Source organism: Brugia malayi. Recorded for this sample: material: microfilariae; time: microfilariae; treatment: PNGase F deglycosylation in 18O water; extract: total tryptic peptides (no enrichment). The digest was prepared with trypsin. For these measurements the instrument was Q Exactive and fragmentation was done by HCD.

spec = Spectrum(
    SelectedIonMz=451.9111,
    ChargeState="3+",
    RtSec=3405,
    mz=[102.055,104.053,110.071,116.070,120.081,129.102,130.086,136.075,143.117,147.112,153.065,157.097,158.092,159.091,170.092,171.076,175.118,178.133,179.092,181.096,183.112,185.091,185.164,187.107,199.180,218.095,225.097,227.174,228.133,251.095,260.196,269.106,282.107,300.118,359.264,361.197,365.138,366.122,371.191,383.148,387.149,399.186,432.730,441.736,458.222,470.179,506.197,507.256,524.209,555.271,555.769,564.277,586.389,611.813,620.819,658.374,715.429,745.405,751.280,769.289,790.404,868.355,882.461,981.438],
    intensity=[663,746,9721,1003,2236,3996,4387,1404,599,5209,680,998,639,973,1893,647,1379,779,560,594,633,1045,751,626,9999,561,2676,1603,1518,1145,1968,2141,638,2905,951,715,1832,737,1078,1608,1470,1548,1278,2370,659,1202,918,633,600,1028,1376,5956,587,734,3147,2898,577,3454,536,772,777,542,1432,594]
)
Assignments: 147.112: y1, 260.196: y2, 359.264: y3, 658.374: y6, 745.405: y7, 882.461: y8, 441.736: y8++, 507.256: y9++, 564.277: y10++, 620.819: y11++, 227.174: b2, 129.102: y1-H2O, 130.086: y1-NH3, 432.730: y8-H2O++, 555.271: y10-H2O++, 555.769: y10-NH3++, 611.813: y11-H2O++, 199.180: a2, 157.097: internal-SP-CO, 185.091: internal-SP, 225.097: internal-HS, 228.133: internal-IN, 269.106: internal-MH, 282.107: internal-PSD-H2O, 300.118: internal-PSD, 383.148: internal-NMH, 387.149: internal-SPSD, 399.186: internal-PSDV, 470.179: internal-NMHS, 104.053: imm. M, 110.071: imm. H
Ranking:
- LINMHSPSDVLK [confident]
Chemical formula: C59H100N16O18S
Theoretical neutral mass: 1352.7122 Da
Intensity explained: 74%
Cleavages seen: 9 of 11
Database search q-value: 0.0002
From protein: Small ribosomal subunit protein uS10 (bma-rps-20, A0A0K0JRG3)
Neutral mass: 1352.711 Da